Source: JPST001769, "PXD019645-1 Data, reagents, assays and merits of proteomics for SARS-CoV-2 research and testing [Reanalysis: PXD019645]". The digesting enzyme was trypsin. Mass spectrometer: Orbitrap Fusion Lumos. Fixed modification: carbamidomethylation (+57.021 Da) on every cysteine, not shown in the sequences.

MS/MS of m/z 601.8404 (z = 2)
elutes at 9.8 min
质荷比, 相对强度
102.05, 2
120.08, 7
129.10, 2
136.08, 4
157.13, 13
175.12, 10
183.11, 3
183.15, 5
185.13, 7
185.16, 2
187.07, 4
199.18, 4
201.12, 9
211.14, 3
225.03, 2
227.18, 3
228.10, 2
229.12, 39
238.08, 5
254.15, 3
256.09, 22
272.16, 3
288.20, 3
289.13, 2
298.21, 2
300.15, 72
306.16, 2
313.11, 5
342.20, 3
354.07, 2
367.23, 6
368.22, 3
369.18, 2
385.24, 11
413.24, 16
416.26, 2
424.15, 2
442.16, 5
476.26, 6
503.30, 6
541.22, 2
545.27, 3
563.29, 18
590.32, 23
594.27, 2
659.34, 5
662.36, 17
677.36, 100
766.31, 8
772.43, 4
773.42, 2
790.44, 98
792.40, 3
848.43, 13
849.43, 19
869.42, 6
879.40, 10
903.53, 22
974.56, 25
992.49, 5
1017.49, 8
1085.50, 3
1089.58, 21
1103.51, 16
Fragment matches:
m/z 175.12: y1
m/z 288.20: y2
m/z 416.26: y3
m/z 590.32: y5
m/z 677.36: y6
m/z 790.44: y7
m/z 903.53: y8
m/z 974.56: y9
m/z 1089.58: y10
m/z 229.12: b2
m/z 300.15: b3
m/z 413.24: b4
m/z 659.34: y6-H2O
m/z 772.43: y7-H2O
m/z 773.42: y7-NH3
m/z 201.12: a2
m/z 272.16: a3
m/z 385.24: a4
m/z 157.13: AL-CO internal
m/z 185.13: AL internal
m/z 187.07: DA internal
m/z 199.18: LL-CO internal
m/z 227.18: LL internal
m/z 298.21: ALL internal
Call: IDALLSSSQIR (almost certain)
Modified residues: none
Calculated monoisotopic mass: 1201.6667 Da
Intensity explained: 68%
Bond coverage: 9 of 10
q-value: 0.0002
Neutral mass: 1201.666 Da
Order not shown by the fragments: none